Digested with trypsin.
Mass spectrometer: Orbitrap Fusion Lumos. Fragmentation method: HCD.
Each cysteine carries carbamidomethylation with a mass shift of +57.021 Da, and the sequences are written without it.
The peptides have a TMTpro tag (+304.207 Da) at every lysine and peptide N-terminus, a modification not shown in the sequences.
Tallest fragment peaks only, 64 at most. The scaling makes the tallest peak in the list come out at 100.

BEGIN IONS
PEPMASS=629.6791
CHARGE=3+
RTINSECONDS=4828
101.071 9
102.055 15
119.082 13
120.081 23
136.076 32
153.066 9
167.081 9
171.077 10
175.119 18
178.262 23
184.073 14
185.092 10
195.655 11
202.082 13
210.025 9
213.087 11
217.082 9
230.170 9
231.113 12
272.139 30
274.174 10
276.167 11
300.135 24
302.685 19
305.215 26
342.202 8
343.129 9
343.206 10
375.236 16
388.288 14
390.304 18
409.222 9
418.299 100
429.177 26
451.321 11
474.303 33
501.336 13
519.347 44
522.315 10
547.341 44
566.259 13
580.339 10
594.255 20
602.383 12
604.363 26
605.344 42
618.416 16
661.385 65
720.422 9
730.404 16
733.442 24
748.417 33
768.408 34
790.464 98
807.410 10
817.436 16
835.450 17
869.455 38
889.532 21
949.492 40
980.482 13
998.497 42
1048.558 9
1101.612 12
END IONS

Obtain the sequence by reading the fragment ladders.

Precursor m/z 629.6791 at 3+ works out to 1886.015 Da neutral mass.

y series, read from the C-terminus, beginning at water plus a proton (19.018):
y1 175.119: +156.101 = R
y2 276.167: +101.048 = T
y3 375.236: +99.069 = V
y4 474.303: +99.067 = V
y5 605.344: +131.041 = M
y6 768.408: +163.064 = Y
y7 869.455: +101.047 = T
y8 998.497: +129.042 = E
MH+ minus the last y ion: 888.53 = residues left unassigned

b series, read from the N-terminus, starting from a proton (1.007):
b1 418.299: +417.292 = L/I with the terminal +304.21
b2 519.347: +101.048 = T
b3 618.416: +99.069 = V
b4 733.442: +115.026 = D
b5 790.464: +57.022 = G
b6 889.532: +99.068 = V

It matches LTVDGVETYMVVTR, which is 1886.014 Da by calculation. These steps cannot tell L from I.

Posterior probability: 99%
Explained peaks:
mz,ion
102.055,Imm-E
136.076,Imm-Y
175.119,y1+
276.167,y2+
305.215,intact tag
375.236,y3+
390.304,a1+
418.299,b1+
474.303,y4+
501.336,b2-H2O+
519.347,b2+
605.344,y5+
618.416,b3+
733.442,b4+
768.408,y6+
790.464,b5+
869.455,y7+
889.532,b6+
980.482,y8-H2O+
998.497,y8+
1101.612,b8-H2O+